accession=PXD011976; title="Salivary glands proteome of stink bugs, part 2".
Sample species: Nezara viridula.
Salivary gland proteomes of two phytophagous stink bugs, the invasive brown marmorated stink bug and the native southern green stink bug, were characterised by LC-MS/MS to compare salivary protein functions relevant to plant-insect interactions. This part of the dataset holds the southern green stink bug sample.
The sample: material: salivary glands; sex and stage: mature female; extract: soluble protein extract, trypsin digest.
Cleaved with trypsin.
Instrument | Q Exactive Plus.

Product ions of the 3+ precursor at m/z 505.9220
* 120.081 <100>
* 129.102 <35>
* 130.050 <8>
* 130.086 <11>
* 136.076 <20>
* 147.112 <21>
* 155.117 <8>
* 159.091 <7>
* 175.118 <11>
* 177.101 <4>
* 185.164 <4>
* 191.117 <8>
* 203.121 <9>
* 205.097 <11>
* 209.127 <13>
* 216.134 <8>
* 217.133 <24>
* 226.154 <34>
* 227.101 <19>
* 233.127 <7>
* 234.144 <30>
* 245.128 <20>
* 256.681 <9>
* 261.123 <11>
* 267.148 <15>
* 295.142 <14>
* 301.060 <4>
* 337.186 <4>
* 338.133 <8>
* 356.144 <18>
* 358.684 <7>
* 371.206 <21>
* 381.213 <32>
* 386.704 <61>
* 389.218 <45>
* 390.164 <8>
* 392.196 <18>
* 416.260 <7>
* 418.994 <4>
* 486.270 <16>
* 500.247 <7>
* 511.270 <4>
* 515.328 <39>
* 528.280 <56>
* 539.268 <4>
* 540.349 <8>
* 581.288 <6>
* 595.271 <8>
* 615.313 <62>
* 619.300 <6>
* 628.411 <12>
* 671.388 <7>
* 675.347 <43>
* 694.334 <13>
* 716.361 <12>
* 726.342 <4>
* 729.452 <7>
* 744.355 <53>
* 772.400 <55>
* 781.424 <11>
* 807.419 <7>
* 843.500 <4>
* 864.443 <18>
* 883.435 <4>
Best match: KPYPEEPFFFSK
P(correct): 0.99
Other contenders: none in contention
PTMs: none
Calculated monoisotopic mass: 1514.7446 Da
Explained intensity: 79%
Species: Nezara viridula
Order taken from the database: none
Fragment matches:
| m/z | ion |
|---|---|
| 147.11 | y1 |
| 234.14 | y2 |
| 381.21 | y3 |
| 528.28 | y4 |
| 675.35 | y5 |
| 772.40 | y6 |
| 386.70 | y6 2+ |
| 694.33 | y11 2+ |
| 226.15 | b2 |
| 389.22 | b3 |
| 486.27 | b4 |
| 615.31 | b5 |
| 744.36 | b6 |
| 129.10 | y1-H2O |
| 130.09 | y1-NH3 |
| 216.13 | y2-H2O |
| 883.44 | y7-H2O |
| 209.13 | b2-NH3 |
| 371.21 | b3-H2O |
| 726.34 | b6-H2O |
| 716.36 | a6 |
| 500.25 | precursor-NH3 3+ |
| 217.13 | internal PF-CO |
| 227.10 | internal PE |
| 233.13 | internal PY-CO |
| 245.13 | internal PF |
| 261.12 | internal PY |
| 267.15 | internal FF-CO |
| 295.14 | internal FF |
| 338.13 | internal PEE-H2O |
| 356.14 | internal PEE |
| 390.16 | internal YPE |
| 392.20 | internal PFF |
| 539.27 | internal PFFF |
| 120.08 | Imm-F |
| 136.08 | Imm-Y |